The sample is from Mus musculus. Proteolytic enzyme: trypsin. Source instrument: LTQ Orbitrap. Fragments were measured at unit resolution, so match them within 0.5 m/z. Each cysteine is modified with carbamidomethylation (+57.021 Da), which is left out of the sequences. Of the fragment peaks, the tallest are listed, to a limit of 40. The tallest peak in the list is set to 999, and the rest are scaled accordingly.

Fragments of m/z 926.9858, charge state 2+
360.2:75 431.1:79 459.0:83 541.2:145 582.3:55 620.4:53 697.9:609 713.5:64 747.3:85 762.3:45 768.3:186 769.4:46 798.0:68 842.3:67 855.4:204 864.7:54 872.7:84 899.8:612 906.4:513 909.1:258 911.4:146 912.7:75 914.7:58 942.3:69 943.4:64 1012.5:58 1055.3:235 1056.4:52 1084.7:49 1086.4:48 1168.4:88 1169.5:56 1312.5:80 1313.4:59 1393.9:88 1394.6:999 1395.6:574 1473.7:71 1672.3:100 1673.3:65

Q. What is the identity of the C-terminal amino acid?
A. Residue: arginine (R).

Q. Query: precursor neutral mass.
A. 1851.957 Da, which is the difference m/z − 1.00728 multiplied by 2.

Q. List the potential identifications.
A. IDMVPELLSSNLCSLR[+6.0201]
Probability correct: 99%

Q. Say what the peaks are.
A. 1394.6 y12; 697.9 y12++; 1395.6 y12 13C; 1055.3 y9; 855.4 y7; 768.3 y6; 911.4 b8; 541.2 y4; 1672.3 b15; 1168.4 y10; 747.3 y13++; 459.0 b4; 1312.5 b12; 431.1 a4; 360.2 b3; 942.3 y8; 798.0 b7; 1673.3 b15 13C; 1313.4 b12 13C; 1169.5 y10 13C; 1056.4 y9 13C; 769.4 y6 13C

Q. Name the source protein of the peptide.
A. Exosome complex exonuclease RRP44 (Dis3, Q9CSH3), residues 537 to 552.